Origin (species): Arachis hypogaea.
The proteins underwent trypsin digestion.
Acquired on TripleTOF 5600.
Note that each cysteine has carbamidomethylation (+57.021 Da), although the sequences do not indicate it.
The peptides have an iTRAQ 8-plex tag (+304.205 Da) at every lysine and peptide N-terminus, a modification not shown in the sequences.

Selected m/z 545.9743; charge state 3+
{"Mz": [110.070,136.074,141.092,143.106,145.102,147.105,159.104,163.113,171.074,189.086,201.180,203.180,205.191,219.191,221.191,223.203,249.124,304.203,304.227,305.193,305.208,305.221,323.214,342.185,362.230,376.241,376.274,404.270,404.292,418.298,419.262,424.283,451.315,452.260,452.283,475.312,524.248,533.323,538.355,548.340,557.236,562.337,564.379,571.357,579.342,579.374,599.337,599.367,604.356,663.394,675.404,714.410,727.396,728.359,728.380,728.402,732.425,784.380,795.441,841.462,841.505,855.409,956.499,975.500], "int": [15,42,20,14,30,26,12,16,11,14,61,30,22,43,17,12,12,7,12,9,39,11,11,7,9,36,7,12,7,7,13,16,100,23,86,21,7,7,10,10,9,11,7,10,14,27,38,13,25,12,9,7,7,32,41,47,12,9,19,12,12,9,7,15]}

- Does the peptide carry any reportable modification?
  Yes, modified as follows: deamidation on N5.

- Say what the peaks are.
  451.315	y1
452.283	b1
728.402	b3
599.337	b2
579.374	y3
795.441	y5
424.283	a1
841.462	b4
663.394	y4-17
562.337	y3-17
571.357	a2
956.499	b5

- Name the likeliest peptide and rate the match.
  FFELN[+0.9840]TGAK
Est. probability: 0.99

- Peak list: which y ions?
  y1, y3 and y5.

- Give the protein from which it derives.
  NADP-dependent oxidoreductase domain-containing protein (Ahy_A02g007102, A0A445EBL3), residues 7 to 15; the same sequence is also encoded elsewhere (other genes: 13).

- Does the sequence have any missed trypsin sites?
  Zero missed sites.